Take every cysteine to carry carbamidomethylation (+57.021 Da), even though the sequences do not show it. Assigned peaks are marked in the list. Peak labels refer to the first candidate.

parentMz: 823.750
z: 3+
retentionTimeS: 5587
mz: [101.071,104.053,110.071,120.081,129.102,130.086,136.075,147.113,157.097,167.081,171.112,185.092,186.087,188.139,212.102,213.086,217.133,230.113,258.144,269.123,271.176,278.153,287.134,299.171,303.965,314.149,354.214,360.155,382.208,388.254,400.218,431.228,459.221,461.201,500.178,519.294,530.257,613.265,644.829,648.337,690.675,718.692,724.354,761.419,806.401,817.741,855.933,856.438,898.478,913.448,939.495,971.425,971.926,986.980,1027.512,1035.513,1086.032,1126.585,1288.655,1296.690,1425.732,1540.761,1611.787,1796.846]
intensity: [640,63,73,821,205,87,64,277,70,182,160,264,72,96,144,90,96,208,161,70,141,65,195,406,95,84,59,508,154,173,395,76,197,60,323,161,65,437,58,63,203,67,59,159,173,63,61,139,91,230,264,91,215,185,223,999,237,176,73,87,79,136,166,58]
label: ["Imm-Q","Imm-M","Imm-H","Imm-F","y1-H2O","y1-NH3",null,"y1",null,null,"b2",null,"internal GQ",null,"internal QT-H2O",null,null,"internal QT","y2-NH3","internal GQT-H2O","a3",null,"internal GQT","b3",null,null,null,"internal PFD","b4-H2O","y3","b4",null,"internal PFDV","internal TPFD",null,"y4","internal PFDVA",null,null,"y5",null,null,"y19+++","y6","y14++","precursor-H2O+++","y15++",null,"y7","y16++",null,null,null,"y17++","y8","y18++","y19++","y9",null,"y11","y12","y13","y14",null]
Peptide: LGQTPFDVADEGLVEHLEMLQK
Conf.: confident
Modified residues: none
Formula: C109H173N27O36S
Calculated mass: 2468.2257 Da
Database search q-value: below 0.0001
From protein: Protein phosphatase 1 regulatory subunit 12B (Ppp1r12b, Q8BG95)
Residues: 282-303
Precursor neutral mass: 2468.228 Da
Residues the ladder does not order: L1-G2, G12-L13, L20-Q21

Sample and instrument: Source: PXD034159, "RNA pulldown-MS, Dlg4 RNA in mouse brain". Organism of origin: Mus musculus. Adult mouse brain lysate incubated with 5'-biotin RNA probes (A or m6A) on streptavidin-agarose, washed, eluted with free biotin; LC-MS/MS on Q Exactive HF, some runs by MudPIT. Sample conditions: material: brain lysate; extract: RNA pulldown eluate (biotin elution). Digestion was done with trypsin. These spectra were measured on Q Exactive HF.